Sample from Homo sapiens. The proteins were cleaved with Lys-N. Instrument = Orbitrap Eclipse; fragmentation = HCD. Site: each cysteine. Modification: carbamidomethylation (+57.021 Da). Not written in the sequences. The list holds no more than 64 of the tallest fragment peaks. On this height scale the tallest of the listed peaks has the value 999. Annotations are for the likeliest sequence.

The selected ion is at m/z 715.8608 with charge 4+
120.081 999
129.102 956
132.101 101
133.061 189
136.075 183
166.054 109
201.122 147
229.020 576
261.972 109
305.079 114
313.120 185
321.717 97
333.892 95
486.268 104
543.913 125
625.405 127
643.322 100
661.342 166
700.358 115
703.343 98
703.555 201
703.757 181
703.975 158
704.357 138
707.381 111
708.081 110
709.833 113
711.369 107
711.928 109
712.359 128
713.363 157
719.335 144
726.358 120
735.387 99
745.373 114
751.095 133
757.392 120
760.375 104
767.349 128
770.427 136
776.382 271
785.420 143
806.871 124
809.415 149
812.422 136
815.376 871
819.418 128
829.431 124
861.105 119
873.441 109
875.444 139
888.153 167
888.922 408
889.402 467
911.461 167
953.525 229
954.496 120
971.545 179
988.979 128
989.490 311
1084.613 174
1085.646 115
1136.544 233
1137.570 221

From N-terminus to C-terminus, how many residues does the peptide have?
The peptide has 25 residues.

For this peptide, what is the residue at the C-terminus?
Cysteine [C].

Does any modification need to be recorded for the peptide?
No, none to report.

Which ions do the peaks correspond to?
- y5, 661.342
- y6 +D, 776.382
- y7 +V, 875.444
- y8 +N, 989.490
- y9 +F, 1136.544
- y14^2, 815.376
- y14^3, 543.913
- y15^2 +F, 888.922
- y17^2 +SI, 988.979
- y24^3, 911.461
- b6, 625.405
- b7 +C, 785.420
- b9 +VS, 971.545
- b9^2, 486.268
- b10 +I, 1084.613
- y14-17^2, 806.871
- b9-18, 953.525
- b9-17, 954.496
- b14-17^2, 757.392
- parent-18^4, 711.369
- internal SI, 201.122
- imm(F), 120.081

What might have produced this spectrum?
- KLIAQACVSIFPDSGHFNVDNIRVC	very high, 99%

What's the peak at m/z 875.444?
That's y7 at m/z 875.444, in other words the last 7 residues (VDNIRVC), charge 1+.